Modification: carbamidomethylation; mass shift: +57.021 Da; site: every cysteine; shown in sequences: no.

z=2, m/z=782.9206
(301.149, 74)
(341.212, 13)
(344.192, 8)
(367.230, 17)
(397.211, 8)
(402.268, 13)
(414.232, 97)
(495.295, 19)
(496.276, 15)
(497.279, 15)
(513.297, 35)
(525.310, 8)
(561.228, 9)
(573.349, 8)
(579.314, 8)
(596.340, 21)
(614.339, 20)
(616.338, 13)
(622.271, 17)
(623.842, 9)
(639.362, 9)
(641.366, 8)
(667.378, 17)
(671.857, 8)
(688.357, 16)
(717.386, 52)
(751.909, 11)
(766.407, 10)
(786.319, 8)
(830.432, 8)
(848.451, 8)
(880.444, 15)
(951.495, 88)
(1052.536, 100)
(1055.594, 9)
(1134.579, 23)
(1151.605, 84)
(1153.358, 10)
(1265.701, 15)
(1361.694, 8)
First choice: TAQLVTAYTNANLGK
Est. probability: 0.99
Calculated monoisotopic mass: 1563.8257 Da; Error: +0.6 ppm; Intensity explained: 78%; Bonds covered: 9 of 14; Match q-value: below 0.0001; From protein: S-layer protein (rsaA, P35828); Taxon: Caulobacter vibrioides; Precursor neutral mass: 1563.827 Da; Peptide ends: one end was not made by the enzyme; Order taken from the database: T1-Q3, N10-A11, N12-L13, G14-K15
Identified fragments:
(301.149, 74) (b3)
(341.212, 13) (?)
(344.192, 8) (?)
(367.230, 17) (?)
(397.211, 8) (b4-NH3)
(402.268, 13) (?)
(414.232, 97) (b4)
(495.295, 19) (b5-H2O)
(496.276, 15) (b5-NH3)
(497.279, 15) (?)
(513.297, 35) (b5)
(525.310, 8) (?)
(561.228, 9) (?)
(573.349, 8) (?)
(579.314, 8) (?)
(596.340, 21) (b6-H2O)
(614.339, 20) (b6)
(616.338, 13) (y6)
(622.271, 17) (?)
(623.842, 9) (y12-H2O^2)
(639.362, 9) (?)
(641.366, 8) (?)
(667.378, 17) (b7-H2O)
(671.857, 8) (?)
(688.357, 16) (y13-NH3^2)
(717.386, 52) (y7)
(751.909, 11) (?)
(766.407, 10) (?)
(786.319, 8) (?)
(830.432, 8) (b8-H2O)
(848.451, 8) (b8)
(880.444, 15) (y8)
(951.495, 88) (y9)
(1052.536, 100) (y10)
(1055.594, 9) (?)
(1134.579, 23) (b11)
(1151.605, 84) (y11)
(1153.358, 10) (?)
(1265.701, 15) (?)
(1361.694, 8) (b13)

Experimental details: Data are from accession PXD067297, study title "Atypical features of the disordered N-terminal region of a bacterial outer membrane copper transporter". The sample comes from Caulobacter vibrioides NA1000. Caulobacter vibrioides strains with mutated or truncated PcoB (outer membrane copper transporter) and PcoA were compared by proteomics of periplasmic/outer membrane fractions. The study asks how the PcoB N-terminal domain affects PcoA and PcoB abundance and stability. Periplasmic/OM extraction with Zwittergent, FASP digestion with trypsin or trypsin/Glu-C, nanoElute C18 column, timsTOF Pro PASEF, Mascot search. Experimental condition: strain: NA1000; medium: PYE. The sample was digested using trypsin. Instrument: timsTOF Pro.